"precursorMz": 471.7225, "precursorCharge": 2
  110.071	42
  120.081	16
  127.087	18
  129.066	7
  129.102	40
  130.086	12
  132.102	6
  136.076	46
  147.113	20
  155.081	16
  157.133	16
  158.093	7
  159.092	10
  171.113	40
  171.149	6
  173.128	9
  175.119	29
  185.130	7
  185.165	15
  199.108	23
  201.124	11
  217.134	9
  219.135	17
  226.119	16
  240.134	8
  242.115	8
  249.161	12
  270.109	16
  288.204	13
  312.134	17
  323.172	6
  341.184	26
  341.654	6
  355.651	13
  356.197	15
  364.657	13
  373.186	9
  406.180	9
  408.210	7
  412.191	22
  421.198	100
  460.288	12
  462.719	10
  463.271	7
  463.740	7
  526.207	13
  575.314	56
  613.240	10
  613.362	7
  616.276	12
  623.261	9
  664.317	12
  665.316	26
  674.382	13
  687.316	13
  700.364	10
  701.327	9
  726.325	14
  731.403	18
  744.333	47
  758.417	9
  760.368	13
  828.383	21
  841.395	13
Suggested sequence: TPGAMEHSL
Conf.: 99%
Calculated mass: 941.4277 Da
Error: +2.9 ppm
Intensity explained: 38%
Protein match: Myosin-3 (Myh3, P13541)
Precursor neutral mass: 941.430 Da
Residues the ladder does not order: M5-E6
Peak identities: 110.071: Imm-H; 132.102: y1; 171.113: a2; 199.108: b2; 201.124: y2-H2O; 219.135: y2; 226.119: internal PGA; 356.197: y3; 406.180: b8^2+; 412.191: y8-H2O^2+; 421.198: y8^2+; 462.719: prec-H2O^2+; 616.276: y5; 623.261: internal PGAMEH; 687.316: y6; 726.325: y7-H2O; 744.333: y7; 841.395: y8

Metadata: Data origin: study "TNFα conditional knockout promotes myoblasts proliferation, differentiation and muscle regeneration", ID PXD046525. Sample organism: Mus musculus. Experimental condition: material: primary myoblasts; genotype: floxed control (Tnf flox); time: 2 days differentiation; extract: nuclear protein fraction. The digestion used trypsin. Spectra were recorded on Orbitrap Exploris 480 using HCD fragmentation.